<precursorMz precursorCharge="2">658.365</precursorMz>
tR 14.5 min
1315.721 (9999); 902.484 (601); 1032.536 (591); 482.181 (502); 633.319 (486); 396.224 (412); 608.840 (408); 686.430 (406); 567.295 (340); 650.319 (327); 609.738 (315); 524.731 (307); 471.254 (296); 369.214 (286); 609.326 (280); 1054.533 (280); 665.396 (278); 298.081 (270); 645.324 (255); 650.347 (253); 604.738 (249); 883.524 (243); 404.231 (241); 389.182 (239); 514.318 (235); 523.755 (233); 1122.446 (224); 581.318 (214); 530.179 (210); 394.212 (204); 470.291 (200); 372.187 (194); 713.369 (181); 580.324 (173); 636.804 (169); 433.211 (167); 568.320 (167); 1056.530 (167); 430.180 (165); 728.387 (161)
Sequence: VGKEGVITVNDGK [0.99]
Mods: none | Monoisotopic mass: 1314.7143 Da | Cleavages seen: 6 of 12 | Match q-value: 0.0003 | From protein: Mitochondrial chaperonin 60 (cpn60C, I2FKQ9) | Position in protein: 196-208 | Organism: Chlamydomonas reinhardtii | Observed mass: 1314.715 Da | Order not fixed by the main ion series: K3-E4, V6-I7, T8-V9, N10-K13
Peak assignments:
396.224  b4-H2O
433.211  y4
471.254  b5
580.324  y11²⁺
608.840  y12²⁺
633.319  y6
665.396  b7-H2O
728.387  y7-H2O
883.524  b9
902.484  y9
1315.721  precursor

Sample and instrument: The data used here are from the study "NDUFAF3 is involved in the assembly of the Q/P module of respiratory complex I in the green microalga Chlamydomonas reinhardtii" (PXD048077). Organism: Chlamydomonas reinhardtii. Experimental condition: material: purified mitochondria; extract: immunoprecipitation eluate. The digesting enzyme was trypsin. Source instrument: Q Exactive.